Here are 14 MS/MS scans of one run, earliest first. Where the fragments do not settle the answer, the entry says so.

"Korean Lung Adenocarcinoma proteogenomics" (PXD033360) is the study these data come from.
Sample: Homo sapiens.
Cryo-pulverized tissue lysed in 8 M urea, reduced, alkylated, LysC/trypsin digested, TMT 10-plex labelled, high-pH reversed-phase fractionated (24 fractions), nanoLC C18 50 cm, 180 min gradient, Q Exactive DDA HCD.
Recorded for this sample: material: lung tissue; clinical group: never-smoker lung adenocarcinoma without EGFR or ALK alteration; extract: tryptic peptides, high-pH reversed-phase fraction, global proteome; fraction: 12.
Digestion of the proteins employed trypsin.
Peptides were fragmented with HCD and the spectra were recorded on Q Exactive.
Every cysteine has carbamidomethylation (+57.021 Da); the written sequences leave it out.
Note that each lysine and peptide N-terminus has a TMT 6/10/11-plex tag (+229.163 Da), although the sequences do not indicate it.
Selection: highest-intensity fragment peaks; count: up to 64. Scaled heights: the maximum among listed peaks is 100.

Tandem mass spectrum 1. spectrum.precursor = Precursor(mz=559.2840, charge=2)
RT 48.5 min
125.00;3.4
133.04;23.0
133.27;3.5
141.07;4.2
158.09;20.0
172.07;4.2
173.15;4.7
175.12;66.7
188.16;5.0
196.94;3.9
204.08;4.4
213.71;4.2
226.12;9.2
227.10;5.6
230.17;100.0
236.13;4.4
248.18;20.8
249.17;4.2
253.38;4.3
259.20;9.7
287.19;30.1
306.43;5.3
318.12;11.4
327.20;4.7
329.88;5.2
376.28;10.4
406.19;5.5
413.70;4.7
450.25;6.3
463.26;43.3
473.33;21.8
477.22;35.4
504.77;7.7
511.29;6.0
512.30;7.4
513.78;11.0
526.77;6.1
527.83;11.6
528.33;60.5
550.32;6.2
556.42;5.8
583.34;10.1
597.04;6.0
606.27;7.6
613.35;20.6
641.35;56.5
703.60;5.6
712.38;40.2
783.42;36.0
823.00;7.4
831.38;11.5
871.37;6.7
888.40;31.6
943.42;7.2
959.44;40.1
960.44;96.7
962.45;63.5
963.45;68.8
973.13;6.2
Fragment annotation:
ion	m/z
y1 +R	175.12
y3 +AC	406.19
y4 +A	477.22
y5 +E	606.27
y7 +PQ	831.38
b1 +G	287.19
b3 +PQ	512.30
b4 +E	641.35
b5 +A	712.38
b6 +A	783.42
y1-NH3	158.09
y2-NH3	318.12
a1	259.20
a4	613.35
immonium C(cam)	133.04
whole tag	230.17
Best match: GPQEAACR (99%)

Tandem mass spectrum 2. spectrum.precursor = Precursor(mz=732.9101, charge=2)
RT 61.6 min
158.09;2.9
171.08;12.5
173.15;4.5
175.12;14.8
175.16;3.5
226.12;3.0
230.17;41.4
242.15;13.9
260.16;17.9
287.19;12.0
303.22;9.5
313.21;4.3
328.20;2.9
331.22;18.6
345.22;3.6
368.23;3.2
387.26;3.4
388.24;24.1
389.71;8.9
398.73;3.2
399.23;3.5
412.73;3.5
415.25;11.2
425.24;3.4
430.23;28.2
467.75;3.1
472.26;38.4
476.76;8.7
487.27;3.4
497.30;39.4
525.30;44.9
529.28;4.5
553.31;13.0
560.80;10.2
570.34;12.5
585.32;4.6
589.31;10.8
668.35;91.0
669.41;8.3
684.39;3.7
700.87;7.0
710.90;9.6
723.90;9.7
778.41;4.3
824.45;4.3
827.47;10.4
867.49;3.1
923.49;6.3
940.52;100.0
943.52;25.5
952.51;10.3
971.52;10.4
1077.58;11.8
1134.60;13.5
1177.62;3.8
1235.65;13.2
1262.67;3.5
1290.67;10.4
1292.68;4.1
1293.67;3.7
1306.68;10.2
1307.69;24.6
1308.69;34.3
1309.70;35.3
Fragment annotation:
ion	m/z
y1 +R	175.12
y3 +GI	345.22
y6 +GPA	570.34
y7 +V	669.41
y9 +GT	827.47
y10 +P[Oxidation]	940.52
y11 +H	1077.58
y12 +G	1134.60
b1 +T	331.22
b2 +G	388.24
b3 +H	525.30
b8	952.51
b8 2+	476.76
b10 2+ +PA	560.80
b11 +G	1177.62
b11 2+	589.31
y1-NH3	158.09
y3-NH3	328.20
y4-NH3	399.23
y6-NH3	553.31
y10-NH3	923.49
b6-H2O	778.41
b6-H2O 2+	389.71
b8-H2O 2+	467.75
a1	303.22
a3	497.30
precursor-H2O 2+	723.90
internal P[Oxidation]G	171.08
internal GPA	226.12
internal AGI	242.15
whole tag	230.17
Best match: TGHP[Oxidation]GTVGPAGIR (90%)

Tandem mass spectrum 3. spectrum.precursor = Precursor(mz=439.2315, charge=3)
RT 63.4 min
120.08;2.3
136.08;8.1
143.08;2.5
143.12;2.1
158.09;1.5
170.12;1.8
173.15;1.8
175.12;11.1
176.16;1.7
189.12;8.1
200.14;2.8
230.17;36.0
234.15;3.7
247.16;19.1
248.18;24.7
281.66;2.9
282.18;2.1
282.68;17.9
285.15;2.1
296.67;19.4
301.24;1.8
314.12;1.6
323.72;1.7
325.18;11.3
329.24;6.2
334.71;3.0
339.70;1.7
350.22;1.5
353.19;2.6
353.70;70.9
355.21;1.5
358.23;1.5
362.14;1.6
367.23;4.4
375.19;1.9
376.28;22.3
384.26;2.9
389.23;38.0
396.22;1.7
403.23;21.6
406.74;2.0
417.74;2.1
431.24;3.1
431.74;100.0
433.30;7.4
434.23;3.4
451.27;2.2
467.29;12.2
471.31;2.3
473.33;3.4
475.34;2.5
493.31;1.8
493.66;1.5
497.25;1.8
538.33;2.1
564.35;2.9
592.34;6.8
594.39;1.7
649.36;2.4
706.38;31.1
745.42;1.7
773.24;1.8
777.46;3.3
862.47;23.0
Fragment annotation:
ion	m/z
y1 +R	175.12
b2 +AG	358.23
b5 +YGA	649.36
b6 +G	706.38
b8 +VG	862.47
y1-NH3	158.09
a3	493.31
immonium Y	136.08
Best match: AGYGAGVGGGYR via the M+2 peak (30%)

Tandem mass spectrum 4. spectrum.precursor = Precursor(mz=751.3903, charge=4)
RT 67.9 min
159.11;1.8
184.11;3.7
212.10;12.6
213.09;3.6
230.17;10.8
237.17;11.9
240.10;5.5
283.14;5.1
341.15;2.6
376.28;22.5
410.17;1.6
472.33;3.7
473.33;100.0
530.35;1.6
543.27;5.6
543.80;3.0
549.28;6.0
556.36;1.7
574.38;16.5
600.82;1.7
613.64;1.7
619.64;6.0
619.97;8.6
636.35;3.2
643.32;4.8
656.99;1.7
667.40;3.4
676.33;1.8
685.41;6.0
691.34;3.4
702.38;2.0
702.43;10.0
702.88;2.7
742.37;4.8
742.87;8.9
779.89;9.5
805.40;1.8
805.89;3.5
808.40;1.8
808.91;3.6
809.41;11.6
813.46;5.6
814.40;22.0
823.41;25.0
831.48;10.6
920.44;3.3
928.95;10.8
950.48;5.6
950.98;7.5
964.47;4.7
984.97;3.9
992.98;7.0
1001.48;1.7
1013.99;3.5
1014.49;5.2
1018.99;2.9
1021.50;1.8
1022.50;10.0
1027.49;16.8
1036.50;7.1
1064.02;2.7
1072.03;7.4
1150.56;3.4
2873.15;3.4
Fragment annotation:
ion	m/z
y1 +K	376.28
y2 +P	473.33
y2 2+	237.17
y3 +T	574.38
y4 +Q	702.43
y5 +E	831.48
y14 2+	808.40
b7 2+	543.80
b8 2+ +N	600.82
b12 2+	779.89
b13 2+ +S	823.41
b13 3+	549.28
b15 2+ +PN	928.95
b15 3+	619.64
b16 2+ +A	964.47
b16 3+	643.32
b17 2+ +G	992.98
b18 2+ +S	1036.50
b18 3+	691.34
b20 2+ +VE	1150.56
y3-H2O	556.36
y4-NH3	685.41
y5-H2O	813.46
y18-H2O 2+	1013.99
y18-NH3 2+	1014.49
b11-H2O 2+	742.37
b11-NH3 2+	742.87
b13-H2O 2+	814.40
b15-NH3 2+	920.44
b18-H2O 2+	1027.49
internal PN-CO	184.11
internal PN	212.10
internal PNA	283.14
whole tag	230.17
b15 3+ 13C	619.97
y14 2+ 13C	808.91
Best match: RANRTEENVSDGSPNAGSVEQTPK via the M+1 peak (99%)

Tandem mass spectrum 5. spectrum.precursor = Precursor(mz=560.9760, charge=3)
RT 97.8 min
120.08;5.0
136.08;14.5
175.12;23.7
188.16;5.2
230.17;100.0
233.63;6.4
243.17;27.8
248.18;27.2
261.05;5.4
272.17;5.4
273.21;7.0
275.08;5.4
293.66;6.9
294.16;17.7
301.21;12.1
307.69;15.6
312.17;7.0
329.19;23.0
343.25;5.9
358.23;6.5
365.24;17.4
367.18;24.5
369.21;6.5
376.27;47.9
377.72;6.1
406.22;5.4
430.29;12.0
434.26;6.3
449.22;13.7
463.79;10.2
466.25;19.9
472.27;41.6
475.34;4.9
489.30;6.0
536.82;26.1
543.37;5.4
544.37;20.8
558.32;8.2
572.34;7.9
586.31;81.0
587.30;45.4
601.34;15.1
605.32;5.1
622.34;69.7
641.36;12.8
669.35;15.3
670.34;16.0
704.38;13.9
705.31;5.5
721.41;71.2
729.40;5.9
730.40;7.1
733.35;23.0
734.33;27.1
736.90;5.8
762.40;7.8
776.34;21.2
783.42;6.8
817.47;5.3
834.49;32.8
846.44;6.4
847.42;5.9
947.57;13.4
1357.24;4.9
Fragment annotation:
ion	m/z
y1 +R	175.12
y2 +P	272.17
y3 +G	329.19
y4 +H	466.25
y4 2+	233.63
y6 +GV	622.34
y7 +V	721.41
y8 +L	834.49
y9 +L	947.57
b1 +A	301.21
b2 +G	358.23
b3 +N	472.27
b4 +N	586.31
b5 +M[Oxidation]	733.35
b6 +L	846.44
y3-NH3	312.17
y4-NH3	449.22
y6-NH3	605.32
y7-NH3	704.38
y8-NH3	817.47
b5-CH4SO	669.35
a1	273.21
a4	558.32
internal GVH	294.16
whole tag	230.17
Best match: AGNNM[Oxidation]LLVGVHGPR via the M+1 peak (90%)

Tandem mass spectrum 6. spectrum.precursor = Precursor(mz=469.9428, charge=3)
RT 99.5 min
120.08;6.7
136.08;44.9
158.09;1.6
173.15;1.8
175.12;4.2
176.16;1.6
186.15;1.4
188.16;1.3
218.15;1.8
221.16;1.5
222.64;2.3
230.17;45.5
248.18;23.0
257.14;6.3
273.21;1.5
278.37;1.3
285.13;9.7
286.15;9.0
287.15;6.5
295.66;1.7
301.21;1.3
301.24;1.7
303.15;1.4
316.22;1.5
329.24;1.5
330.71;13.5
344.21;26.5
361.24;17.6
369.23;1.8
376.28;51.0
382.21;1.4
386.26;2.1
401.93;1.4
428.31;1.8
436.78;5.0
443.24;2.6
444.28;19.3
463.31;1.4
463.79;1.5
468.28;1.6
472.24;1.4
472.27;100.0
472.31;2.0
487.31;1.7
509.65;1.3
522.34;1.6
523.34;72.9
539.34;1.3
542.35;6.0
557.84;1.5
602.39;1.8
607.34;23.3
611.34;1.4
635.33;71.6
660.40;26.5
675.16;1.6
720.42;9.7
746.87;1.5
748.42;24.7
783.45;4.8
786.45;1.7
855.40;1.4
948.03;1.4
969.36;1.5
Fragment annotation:
ion	m/z
y1 +K	376.28
y2 +F	523.34
y3 +H	660.40
y3 2+	330.71
b1 +N	344.21
b2 +Q	472.27
b3 +Y	635.33
b4 +I	748.42
b5 2+ +H	443.24
a1	316.22
a2	444.28
a3	607.34
a4	720.42
internal HF-CO	257.14
internal HF	285.13
immonium F	120.08
immonium Y	136.08
whole tag	230.17
Best match: NQYIHFK (98%)

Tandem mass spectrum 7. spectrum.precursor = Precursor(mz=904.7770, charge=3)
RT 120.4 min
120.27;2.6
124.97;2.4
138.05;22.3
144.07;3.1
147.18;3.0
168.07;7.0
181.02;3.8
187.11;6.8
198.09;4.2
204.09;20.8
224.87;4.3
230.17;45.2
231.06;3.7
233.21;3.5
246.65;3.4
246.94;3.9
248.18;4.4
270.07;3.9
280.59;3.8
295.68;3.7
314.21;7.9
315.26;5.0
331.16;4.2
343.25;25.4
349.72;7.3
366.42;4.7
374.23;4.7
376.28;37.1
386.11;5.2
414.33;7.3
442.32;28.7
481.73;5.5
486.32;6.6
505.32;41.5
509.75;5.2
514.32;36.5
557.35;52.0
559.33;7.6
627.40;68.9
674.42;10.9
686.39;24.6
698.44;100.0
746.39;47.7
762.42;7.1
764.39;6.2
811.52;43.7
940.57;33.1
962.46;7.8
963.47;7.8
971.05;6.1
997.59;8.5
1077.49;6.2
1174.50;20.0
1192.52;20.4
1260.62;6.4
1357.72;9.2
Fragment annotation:
ion	m/z
y1 +K	376.28
y2 +E	505.32
y5 +SGD	764.39
b3 +NGI	514.32
b4 +L	627.40
b5 +A	698.44
b6 +I	811.52
b7 +E	940.57
b8 +G	997.59
b12	1357.72
y5-H2O	746.39
y7-CH4SO	962.46
y8-CH4SO	1077.49
y9-CH4SO	1192.52
a3	486.32
internal DD	231.06
whole tag	230.17
y7-CH4SO 13C	963.47
Best match: NGILAIEGTGSDVDDDM[Oxidation]SGDEK (90%)

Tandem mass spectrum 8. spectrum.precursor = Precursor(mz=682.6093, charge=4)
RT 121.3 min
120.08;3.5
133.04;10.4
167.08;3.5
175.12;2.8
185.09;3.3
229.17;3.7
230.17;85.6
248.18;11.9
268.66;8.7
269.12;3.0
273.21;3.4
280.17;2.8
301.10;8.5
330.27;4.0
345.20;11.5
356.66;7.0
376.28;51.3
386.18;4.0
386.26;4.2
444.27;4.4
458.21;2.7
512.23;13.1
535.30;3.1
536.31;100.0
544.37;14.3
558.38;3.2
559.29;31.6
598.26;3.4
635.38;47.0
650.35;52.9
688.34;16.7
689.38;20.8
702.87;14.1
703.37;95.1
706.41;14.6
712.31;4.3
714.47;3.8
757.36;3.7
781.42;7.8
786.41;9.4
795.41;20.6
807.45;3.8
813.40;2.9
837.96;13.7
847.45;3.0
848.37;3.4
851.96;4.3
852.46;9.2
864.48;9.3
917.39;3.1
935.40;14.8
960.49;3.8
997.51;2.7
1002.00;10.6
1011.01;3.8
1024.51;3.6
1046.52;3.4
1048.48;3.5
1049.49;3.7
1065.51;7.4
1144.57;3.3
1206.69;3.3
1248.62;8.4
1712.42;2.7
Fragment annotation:
ion	m/z
y1 +K	376.28
y2 +C	536.31
y2 2+	268.66
y3 +V	635.38
y4 +A	706.41
y5 +T	807.45
y6 +G	864.48
y7 +C	1024.51
b1 +D	345.20
b2 +V	444.27
b3 +D	559.29
b4 +E	688.34
b5 +C	848.37
b6 +S	935.40
b7 +L	1048.48
b8 2+ +K	703.37
b10 2+ +PS	795.41
b11 2+ +I	851.96
b13 2+ +CG	960.49
b14 2+ +T	1011.01
y6-NH3	847.45
b6-H2O	917.39
b10-H2O 2+	786.41
b14-H2O 2+	1002.00
internal PS-H2O	167.08
internal PS	185.09
internal PSIC	458.21
internal SLK	558.38
immonium C(cam)	133.04
whole tag	230.17
b11 2+ 13C	852.46
b7 13C	1049.49
Best match: DVDECSLKPSICGTAVCK via the M+1 peak (99%)

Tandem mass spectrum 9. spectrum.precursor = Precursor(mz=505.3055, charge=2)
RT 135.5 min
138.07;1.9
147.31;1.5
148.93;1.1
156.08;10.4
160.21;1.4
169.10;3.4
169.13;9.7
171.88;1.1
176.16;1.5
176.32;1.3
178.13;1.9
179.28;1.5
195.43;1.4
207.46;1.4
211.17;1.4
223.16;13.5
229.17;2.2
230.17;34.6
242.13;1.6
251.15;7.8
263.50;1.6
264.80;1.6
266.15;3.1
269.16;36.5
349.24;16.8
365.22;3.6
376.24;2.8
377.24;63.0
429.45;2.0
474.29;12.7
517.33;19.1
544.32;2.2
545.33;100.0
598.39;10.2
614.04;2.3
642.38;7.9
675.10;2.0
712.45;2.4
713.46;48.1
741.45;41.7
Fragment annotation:
ion	m/z
y2 +HI	269.16
b1 +F	377.24
b2 +P	474.29
b3 +A	545.33
b4 +P	642.38
b5 +V	741.45
y2-H2O	251.15
a1	349.24
a3	517.33
a5	713.46
internal PA	169.10
internal PAP	266.15
internal PAPV	365.22
whole tag	230.17
Best match: FPAPVHI (90%)

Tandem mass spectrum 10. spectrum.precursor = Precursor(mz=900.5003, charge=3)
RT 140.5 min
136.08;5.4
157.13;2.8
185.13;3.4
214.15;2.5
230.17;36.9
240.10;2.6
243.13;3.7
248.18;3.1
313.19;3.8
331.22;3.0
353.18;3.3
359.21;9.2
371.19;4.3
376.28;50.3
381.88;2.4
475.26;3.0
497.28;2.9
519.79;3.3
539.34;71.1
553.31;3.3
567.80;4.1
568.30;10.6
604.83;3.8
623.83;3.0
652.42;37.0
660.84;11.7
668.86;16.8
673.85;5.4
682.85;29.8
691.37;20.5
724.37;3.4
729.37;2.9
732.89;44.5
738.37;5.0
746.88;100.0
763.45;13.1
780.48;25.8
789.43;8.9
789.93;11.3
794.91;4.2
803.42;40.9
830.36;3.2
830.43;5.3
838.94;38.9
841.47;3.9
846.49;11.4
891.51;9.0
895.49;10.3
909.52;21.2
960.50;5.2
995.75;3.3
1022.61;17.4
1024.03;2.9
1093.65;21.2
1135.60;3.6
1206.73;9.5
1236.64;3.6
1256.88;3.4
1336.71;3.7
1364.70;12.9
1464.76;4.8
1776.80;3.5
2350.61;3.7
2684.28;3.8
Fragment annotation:
ion	m/z
y1 +K	376.28
y2 +Y	539.34
y3 +L	652.42
y4 +Q	780.48
y5 +E	909.52
y6 +L	1022.61
y7 +A	1093.65
y8 +L	1206.73
b1 +E	359.21
b7	1135.60
b7 2+	568.30
b8 +T	1236.64
b9 +Q	1364.70
b9 2+	682.85
b10 2+ +Q	746.88
b11 2+ +L	803.42
b12 2+ +A	838.94
b13 2+ +L	895.49
y4-NH3	763.45
y5-H2O	891.51
b5-NH3	841.47
b9-H2O 2+	673.85
b10-NH3 2+	738.37
b11-NH3 2+	794.91
b12-NH3 2+	830.43
a1	331.22
a9	1336.71
internal LA-CO	157.13
internal LA	185.13
internal LE	243.13
internal QLA	313.19
internal LEQ-H2O	353.18
internal LEQ	371.19
immonium Y	136.08
whole tag	230.17
Best match: ELRETYNTQQLALEQLYK via the M+1 peak (99%)

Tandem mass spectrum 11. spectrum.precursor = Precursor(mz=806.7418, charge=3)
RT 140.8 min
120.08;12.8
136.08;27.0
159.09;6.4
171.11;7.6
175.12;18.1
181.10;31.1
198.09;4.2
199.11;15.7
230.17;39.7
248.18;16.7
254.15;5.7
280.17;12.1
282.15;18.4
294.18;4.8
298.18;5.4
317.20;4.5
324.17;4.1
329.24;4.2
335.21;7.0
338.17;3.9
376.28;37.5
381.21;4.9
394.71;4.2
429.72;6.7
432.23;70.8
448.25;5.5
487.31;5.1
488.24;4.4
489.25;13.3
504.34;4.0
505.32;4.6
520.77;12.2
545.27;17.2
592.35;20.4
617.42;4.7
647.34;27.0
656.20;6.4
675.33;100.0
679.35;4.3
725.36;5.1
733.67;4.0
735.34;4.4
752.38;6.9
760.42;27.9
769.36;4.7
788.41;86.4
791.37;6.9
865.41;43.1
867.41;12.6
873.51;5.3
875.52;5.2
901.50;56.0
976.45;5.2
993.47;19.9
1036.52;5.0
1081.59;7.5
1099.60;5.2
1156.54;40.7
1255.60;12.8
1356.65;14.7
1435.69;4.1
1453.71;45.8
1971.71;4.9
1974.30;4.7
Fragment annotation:
ion	m/z
y1 +R	175.12
y4 +ATT	448.25
y6 +YN	725.36
b1 +S	317.20
b2 +N[Deamidated]	432.23
b3 +G	489.25
b4 +W	675.33
b5 +I	788.41
b6 +L	901.50
b8 +PT	1099.60
y5-NH3	545.27
y8-CH4SO	865.41
y9-CH4SO	993.47
y10-CH4SO	1156.54
y11-CH4SO	1255.60
y12-CH4SO	1356.65
y13-CH4SO	1453.71
b8-H2O	1081.59
a4	647.34
a5	760.42
internal PT-CO	171.11
internal PT-H2O	181.10
internal PT	199.11
internal PTV-H2O	280.17
internal PTV	298.18
immonium Y	136.08
immonium W	159.09
whole tag	230.17
Best match: SN[Deamidated]GWILPTVYQGM[Oxidation]YNATTR (90%)

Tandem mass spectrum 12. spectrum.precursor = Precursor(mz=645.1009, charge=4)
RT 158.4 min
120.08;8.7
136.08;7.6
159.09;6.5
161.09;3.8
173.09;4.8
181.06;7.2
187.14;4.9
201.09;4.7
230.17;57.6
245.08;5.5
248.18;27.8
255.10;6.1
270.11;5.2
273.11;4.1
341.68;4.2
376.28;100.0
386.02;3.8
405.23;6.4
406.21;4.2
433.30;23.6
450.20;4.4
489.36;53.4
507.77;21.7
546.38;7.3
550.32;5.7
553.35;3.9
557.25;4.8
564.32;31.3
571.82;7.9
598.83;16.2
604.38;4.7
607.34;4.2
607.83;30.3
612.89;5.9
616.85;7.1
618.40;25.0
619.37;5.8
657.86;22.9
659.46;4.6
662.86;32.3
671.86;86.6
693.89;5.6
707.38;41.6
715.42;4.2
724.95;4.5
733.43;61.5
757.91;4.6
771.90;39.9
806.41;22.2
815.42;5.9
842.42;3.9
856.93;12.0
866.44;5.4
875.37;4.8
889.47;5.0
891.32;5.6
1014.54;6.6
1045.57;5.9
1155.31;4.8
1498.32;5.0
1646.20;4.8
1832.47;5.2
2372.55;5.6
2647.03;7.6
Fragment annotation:
ion	m/z
y1 +K	376.28
y2 +L	489.36
y3 +E	618.40
y4 +D	733.43
b6	1014.54
b6 2+	507.77
b7 2+ +L	564.32
b8 2+ +S	607.83
b9 2+ +Q	671.86
b10 2+ +A	707.38
b11 2+ +E	771.90
b12 2+ +S	815.42
y4-H2O	715.42
b8-H2O 2+	598.83
b9-H2O 2+	662.86
b12-H2O 2+	806.41
b13-H2O 2+	856.93
internal AE-CO	173.09
internal AE	201.09
internal DE	245.08
whole tag	230.17
Best match: ERLQEELSQAESTIDELK via the M+1 peak (99%)

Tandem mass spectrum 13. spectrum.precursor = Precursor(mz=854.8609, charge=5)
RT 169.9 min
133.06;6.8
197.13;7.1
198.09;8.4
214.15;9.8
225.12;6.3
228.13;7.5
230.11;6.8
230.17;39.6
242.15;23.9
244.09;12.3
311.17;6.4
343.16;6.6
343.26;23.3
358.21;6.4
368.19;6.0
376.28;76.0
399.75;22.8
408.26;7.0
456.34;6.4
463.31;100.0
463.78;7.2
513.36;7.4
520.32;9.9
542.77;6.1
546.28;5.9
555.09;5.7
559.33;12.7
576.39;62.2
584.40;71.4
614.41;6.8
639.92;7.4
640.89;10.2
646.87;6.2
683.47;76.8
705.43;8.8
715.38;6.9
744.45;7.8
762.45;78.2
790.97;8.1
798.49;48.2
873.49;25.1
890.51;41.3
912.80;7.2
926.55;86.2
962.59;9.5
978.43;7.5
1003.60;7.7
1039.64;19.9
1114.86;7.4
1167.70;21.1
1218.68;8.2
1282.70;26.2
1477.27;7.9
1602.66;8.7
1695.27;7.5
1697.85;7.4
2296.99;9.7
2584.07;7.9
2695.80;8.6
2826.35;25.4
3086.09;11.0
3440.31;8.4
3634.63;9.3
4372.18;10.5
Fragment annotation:
ion	m/z
y1 +K	376.28
y2 +S	463.31
y3 +L	576.39
y4 +E	705.43
y5 +G	762.45
y6 +Q	890.51
y7 +I	1003.60
y9 +QS	1218.68
b1 +I	343.26
b2 +I	456.34
b3 +G	513.36
b4 +A	584.40
b5 +V	683.47
b6 +D	798.49
b7 +Q	926.55
b8 +I	1039.64
b9 +Q	1167.70
b21 2+	1282.70
y5-H2O	744.45
y6-NH3	873.49
internal QI-CO	214.15
internal VQ	228.13
internal TQ	230.11
internal QI	242.15
internal DQ	244.09
internal VDQ	343.16
whole tag	230.17
Best match: IIGAVDQIQLTQAQLEERQAEMEGAVQSIQGELSK via the M+1 peak (98%)

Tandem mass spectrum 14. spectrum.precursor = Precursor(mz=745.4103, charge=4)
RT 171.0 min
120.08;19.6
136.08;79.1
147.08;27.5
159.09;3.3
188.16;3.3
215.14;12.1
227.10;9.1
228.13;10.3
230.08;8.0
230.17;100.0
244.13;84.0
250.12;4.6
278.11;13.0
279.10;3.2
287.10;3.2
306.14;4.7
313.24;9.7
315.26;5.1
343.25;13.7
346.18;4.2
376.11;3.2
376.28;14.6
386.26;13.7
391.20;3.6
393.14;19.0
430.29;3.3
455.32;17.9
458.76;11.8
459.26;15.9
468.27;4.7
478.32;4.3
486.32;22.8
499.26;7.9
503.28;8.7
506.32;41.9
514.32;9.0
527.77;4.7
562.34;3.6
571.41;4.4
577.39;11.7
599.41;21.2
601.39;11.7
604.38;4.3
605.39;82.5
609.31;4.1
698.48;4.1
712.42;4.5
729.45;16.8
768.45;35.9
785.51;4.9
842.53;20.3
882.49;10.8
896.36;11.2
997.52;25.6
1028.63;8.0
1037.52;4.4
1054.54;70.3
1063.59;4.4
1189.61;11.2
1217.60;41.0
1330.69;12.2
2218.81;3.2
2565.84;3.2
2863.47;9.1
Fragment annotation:
ion	m/z
y1 +Q	147.08
y2 +P	244.13
y3 +K	601.39
y4 +Q	729.45
y5 +L	842.53
y7 +SV	1028.63
b1 +L	343.25
b2 +Y	506.32
b3 +V	605.39
b4 +Y	768.45
b5 +N	882.49
b6 +D	997.52
b7 +G	1054.54
b8 +Y	1217.60
b9 +L	1330.69
y2-NH3	227.10
y4-NH3	712.42
b7-NH3	1037.52
a1	315.26
a2	478.32
a3	577.39
a8	1189.61
internal LN	228.13
internal ND	230.08
internal YN-CO	250.12
internal YN	278.11
internal YD	279.10
internal NDG	287.10
internal LNY	391.20
internal YND	393.14
internal KP	455.32
internal QK	486.32
internal LQK	599.41
internal VLQK	698.48
immonium Y	136.08
whole tag	230.17
Best match: LYVYNDGYLLNYDLSVLQKPQ via the M+2 peak (98%)